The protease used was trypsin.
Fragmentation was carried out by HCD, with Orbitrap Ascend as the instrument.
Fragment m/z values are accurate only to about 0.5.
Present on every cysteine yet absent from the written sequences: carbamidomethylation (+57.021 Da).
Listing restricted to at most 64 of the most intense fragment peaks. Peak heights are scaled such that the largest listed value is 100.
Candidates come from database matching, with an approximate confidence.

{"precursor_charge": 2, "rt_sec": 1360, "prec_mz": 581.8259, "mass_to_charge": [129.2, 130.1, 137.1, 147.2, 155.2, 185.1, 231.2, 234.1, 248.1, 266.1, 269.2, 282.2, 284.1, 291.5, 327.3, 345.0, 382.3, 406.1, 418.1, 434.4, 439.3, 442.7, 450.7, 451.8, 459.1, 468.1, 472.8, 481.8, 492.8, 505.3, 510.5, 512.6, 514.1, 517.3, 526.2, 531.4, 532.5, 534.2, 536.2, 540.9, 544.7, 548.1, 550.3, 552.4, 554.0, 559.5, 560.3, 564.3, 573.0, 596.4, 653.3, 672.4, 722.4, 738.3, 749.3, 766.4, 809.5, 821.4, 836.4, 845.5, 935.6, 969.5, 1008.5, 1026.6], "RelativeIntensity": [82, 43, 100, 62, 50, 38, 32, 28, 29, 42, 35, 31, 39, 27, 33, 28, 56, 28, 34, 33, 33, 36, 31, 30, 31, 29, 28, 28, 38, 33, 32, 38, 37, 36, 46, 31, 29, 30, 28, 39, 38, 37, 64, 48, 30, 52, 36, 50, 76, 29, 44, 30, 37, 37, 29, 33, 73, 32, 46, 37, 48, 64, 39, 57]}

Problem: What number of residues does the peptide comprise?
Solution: 9 residues in total.

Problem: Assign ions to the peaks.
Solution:
- y1, 155.2
- y2, 284.1
- y4, 510.5
- y8, 1026.6
- b5, 653.3
- b6, 766.4
- b8, 1008.5
- y1-H2O, 137.1
- b4-H2O, 536.2
- b6-NH3, 749.3
- a2, 269.2
- precursor-H2O++, 573.0

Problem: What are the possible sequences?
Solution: {"K(+8)CEQVLIEK(+8)": "98%"}

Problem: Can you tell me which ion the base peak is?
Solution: m/z 137.1 is due to y1-H2O, that is, the last residue (K), charge 1+ after loss of water.

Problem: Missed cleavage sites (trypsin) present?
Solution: None.

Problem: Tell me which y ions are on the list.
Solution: y1, y2, y4 and y8.